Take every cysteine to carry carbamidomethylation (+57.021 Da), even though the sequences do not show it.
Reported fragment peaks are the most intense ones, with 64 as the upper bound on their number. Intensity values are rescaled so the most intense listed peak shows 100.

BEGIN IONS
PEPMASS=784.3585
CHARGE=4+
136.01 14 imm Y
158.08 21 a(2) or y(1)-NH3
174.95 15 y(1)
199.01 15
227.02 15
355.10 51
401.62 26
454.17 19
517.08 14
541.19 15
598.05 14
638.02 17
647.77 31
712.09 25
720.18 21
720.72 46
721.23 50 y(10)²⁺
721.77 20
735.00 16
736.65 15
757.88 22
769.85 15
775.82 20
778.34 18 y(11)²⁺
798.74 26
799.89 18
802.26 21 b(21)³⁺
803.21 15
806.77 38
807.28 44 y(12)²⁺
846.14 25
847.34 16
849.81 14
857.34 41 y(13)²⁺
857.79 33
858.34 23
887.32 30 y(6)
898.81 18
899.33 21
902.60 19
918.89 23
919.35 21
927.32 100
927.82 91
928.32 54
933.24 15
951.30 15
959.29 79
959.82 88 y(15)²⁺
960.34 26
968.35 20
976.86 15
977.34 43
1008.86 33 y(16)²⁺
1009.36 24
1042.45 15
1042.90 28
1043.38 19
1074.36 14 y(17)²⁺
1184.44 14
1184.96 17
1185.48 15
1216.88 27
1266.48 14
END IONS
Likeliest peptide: NAPEQVSNM[+15.9949]MVGM[+15.9949]TGDFYKDREWLQR (medium, 75%); else NAPEQVSNMM[+15.9949]VGM[+15.9949]TGDFYKDREWLQR (very low, 20%)
From protein: Nitroreductase (Tery_2657, Q111H3)
Species: Trichodesmium erythraeum

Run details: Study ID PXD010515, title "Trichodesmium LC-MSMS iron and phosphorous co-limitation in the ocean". The sample was obtained from Trichodesmium erythraeum IMS101. Sample details: strain: IMS101. Proteins were subjected to digestion with trypsin. Recorded on Orbitrap Fusion. Fragment m/z values are accurate only to about 0.5.